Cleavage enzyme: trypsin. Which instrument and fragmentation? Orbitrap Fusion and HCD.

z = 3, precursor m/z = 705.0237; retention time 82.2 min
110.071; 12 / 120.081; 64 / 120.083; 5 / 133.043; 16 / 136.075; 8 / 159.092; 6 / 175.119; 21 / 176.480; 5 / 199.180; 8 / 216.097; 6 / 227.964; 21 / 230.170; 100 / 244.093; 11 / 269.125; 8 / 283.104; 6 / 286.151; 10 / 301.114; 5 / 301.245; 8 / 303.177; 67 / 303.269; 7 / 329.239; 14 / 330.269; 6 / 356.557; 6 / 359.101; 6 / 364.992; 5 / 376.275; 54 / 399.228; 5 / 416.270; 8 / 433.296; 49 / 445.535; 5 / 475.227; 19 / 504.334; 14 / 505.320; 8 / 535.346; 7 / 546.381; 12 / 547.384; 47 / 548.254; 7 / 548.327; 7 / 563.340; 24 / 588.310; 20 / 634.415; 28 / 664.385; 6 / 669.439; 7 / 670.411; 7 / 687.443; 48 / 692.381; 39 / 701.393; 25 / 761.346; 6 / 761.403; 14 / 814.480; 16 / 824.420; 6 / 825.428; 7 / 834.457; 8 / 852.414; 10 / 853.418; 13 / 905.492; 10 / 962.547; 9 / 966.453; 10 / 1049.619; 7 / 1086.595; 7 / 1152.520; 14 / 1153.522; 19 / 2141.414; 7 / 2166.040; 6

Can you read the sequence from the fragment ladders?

With a charge of 3+, the precursor at m/z 705.0237 amounts to 2112.049 Da as a neutral molecule.

We read the y series from the C-terminus, starting from water plus a proton (19.018):
y1 175.119: +156.101 = R
y2 303.177: +128.058 = Q
y4 475.227: +172.050 = a gap consistent with D + G
y5 588.310: +113.083 = L/I
y6 701.393: +113.083 = L/I
y7 814.480: +113.087 = L/I
From the last y ion to the intact peptide (MH+): 1298.58 = an open gap

b series from the N-terminal end, starting value H+ (1.007):
b1 329.239: +328.232 = V with the terminal +229.16
b2 416.270: +87.031 = S
b3 563.340: +147.070 = F
b4 692.381: +129.041 = E
b5 852.414: +160.033 = C(+57.02)
b6 966.453: +114.039 = N
b? 1152.520: +186.067 = a gap consistent with W, or A + D, or E + G

From b 1152.520, y 814.480 and the neutral mass: 147.06 = F

So far the sequence reads [TMT6plex]-VSFEC[Carbamidomethyl]N[gap 186.067]FLLL[gap 172.050]QR, with masses in place of the unread parts. L = Leu or Ile.

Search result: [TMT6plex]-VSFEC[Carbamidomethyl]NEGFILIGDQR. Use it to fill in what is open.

186.067 Da is EG, whose residues add up to 186.064.
172.050 Da is GD, whose residues add up to 172.048.
The whole peptide comes to 2112.051 Da, against 2112.049 measured.

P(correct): 99%
Annotated peaks: 120.08 -> imm F | 133.04 -> imm C(cam) | 175.12 -> y1 | 230.17 -> whole tag | 283.10 -> int. NEG-H2O | 286.15 -> y2-NH3 | 301.11 -> int. NEG | 301.25 -> a1 | 303.18 -> y2 | 329.24 -> b1 | 399.23 -> y7-NH3++ | 416.27 -> b2 | 475.23 -> y4 | 535.35 -> a3 | 563.34 -> b3 | 588.31 -> y5 | 664.39 -> a4 | 692.38 -> b4 | 701.39 -> y6 | 814.48 -> y7 | 824.42 -> a5 | 852.41 -> b5 | 966.45 -> b6 | 1152.52 -> b8 | 1153.52 -> b8 13C